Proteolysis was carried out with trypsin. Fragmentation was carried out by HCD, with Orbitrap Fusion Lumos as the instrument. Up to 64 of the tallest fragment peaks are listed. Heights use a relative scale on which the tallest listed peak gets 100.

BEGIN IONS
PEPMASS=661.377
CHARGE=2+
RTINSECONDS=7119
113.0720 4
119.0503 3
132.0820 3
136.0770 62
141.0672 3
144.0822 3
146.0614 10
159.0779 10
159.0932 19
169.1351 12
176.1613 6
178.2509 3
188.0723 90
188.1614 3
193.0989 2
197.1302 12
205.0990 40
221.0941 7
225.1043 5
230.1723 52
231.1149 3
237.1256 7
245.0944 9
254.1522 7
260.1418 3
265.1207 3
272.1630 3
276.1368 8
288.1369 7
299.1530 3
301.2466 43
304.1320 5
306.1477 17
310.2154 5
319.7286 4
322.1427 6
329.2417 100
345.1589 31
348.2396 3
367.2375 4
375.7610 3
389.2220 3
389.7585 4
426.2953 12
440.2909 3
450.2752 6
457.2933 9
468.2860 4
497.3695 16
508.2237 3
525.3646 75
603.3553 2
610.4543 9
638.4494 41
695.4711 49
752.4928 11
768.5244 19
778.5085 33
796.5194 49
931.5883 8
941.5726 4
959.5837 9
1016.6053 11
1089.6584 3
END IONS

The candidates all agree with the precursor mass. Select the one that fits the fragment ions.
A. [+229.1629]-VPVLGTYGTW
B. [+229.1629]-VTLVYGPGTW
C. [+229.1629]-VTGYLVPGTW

A = [+229.1629]-VPVLGTYGTW. Matched b and y ions per candidate: 10 for A, 5 for B and 5 for C.

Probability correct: 99%
Assignments:
136.0770  imm Y
141.0672  internal GT-H2O
159.0779  internal GT
159.0932  imm W
169.1351  internal PV-CO
193.0989  internal YG-CO
197.1302  internal PV
205.0990  y1+
221.0941  internal YG
230.1723  tag ion
237.1256  internal TY-CO
254.1522  internal LGT-H2O
265.1207  internal TY
272.1630  internal LGT
288.1369  y2-H2O+
301.2466  a1+
304.1320  internal GTY-H2O
306.1477  y2+
310.2154  internal PVL
322.1427  internal GTY
329.2417  b1+
345.1589  y3-H2O+
367.2375  internal PVLG
426.2953  b2+
468.2860  internal PVLGT
497.3695  a3+
508.2237  y4-H2O+
525.3646  b3+
610.4543  a4+
638.4494  b4+
695.4711  b5+
768.5244  a6+
778.5085  b6-H2O+
796.5194  b6+
931.5883  a7+
941.5726  b7-H2O+
959.5837  b7+
1016.6053  b8+